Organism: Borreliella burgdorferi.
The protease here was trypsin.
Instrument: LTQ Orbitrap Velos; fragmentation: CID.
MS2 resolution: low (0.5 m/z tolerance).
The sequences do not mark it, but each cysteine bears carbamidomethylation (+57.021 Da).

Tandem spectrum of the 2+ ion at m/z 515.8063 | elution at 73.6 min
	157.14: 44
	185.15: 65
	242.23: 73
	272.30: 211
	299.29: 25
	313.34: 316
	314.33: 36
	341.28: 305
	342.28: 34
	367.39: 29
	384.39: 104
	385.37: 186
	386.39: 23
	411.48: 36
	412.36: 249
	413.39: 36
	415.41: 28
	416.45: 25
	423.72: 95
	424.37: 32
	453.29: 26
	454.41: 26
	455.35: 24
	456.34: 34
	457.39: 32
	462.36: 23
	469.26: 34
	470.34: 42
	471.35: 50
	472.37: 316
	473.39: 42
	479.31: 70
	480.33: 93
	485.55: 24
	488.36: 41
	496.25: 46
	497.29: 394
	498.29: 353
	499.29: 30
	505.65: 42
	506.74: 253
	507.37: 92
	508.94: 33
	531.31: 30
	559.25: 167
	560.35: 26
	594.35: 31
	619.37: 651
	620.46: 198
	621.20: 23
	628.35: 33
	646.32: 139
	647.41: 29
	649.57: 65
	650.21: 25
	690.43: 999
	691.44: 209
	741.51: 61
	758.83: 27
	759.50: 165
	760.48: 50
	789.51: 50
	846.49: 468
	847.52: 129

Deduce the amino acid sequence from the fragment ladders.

The precursor at m/z 515.8063 with charge 2+ has a neutral mass of 1029.598 Da.

y series, read from the C-terminus, beginning at water plus a proton (19.018):
y2 272.30: +253.28 = perhaps P + R (order unknown)
y3 385.37: +113.07 = L/I
y4 472.37: +87.00 = S
y5 619.37: +147.00 = F
y6 690.43: +71.06 = A
y7 789.51: +99.08 = V
y8 846.49: +56.98 = G
From the final y ion to the whole peptide (MH+): 184.12 = perhaps A + L/I, or P + S (order unknown)

b series, reading in from the N-terminus, initial value a proton (1.007):
b2 185.15: +184.14 = perhaps A + L/I, or P + S (order unknown)
b3 242.23: +57.08 = G
b4 341.28: +99.05 = V
b5 412.36: +71.08 = A
b6 559.25: +146.89 = F
b7 646.32: +87.07 = S
b8 759.50: +113.18 = L/I
MH+ minus water minus the last b ion: 253.09 = perhaps P + R (order unknown)

Sequence with mass gaps: [gap 184.14]GVAFSL[gap 253.28]. Mass does not tell L from I, so L stands for either.

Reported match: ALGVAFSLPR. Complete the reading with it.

AL weighs 184.121, for the gap of 184.14.
PR weighs 253.154, for the gap of 253.28.
Total: 1029.597 Da calculated, 1029.598 Da from the precursor.

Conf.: 0.99
Fragment annotation: 185.15: b_2; 242.23: b_3; 272.30: y_2; 313.34: a_4; 341.28: b_4; 367.39: y_3-H2O; 385.37: y_3; 386.39: y_3 iso1; 412.36: b_5; 413.39: b_5 iso1; 423.72: y_8^2+; 472.37: y_4; 473.39: y_4 iso1; 480.33: y_9^2+; 506.74: parent-H2O^2+; 559.25: b_6; 560.35: b_6 iso1; 619.37: y_5; 620.46: y_5 iso1; 628.35: b_7-H2O; 646.32: b_7; 647.41: b_7 iso1; 690.43: y_6; 691.44: y_6 iso1; 741.51: b_8-H2O; 759.50: b_8; 760.48: b_8 iso1; 789.51: y_7; 846.49: y_8; 847.52: y_8 iso1